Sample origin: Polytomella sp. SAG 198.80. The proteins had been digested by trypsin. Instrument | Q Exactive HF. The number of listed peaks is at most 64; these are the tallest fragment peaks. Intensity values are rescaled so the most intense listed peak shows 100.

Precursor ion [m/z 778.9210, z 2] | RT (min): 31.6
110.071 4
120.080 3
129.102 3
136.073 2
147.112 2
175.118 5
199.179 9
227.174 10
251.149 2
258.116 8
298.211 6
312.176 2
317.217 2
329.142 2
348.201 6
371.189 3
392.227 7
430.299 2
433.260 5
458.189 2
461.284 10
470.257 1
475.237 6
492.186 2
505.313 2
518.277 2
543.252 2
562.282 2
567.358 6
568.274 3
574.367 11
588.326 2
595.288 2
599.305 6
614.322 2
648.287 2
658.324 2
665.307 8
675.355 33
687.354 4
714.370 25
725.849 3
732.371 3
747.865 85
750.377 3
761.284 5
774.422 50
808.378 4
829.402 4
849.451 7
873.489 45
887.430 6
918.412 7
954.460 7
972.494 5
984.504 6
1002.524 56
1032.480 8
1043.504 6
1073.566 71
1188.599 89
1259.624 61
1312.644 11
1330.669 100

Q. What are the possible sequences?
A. LLAADAEVVSLYHR
Confidence in the match: 0.99

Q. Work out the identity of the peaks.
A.
110.071  Imm-H
136.073  Imm-Y
175.118  y1
199.179  a2
227.174  b2
298.211  b3
312.176  y2
329.142  AADA internal
371.189  LAAD internal
475.237  y3
588.326  y4
658.324  y5-NH3
675.355  y5
774.422  y6
873.489  y7
1002.524  y8
1073.566  y9
1188.599  y10
1259.624  y11
1312.644  y12-H2O
1330.669  y12

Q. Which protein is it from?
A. Amine oxidase domain-containing protein (PPAR00522_LOCUS11308, A0A7S0UXR5, Polytomella parva), residues 402 to 415.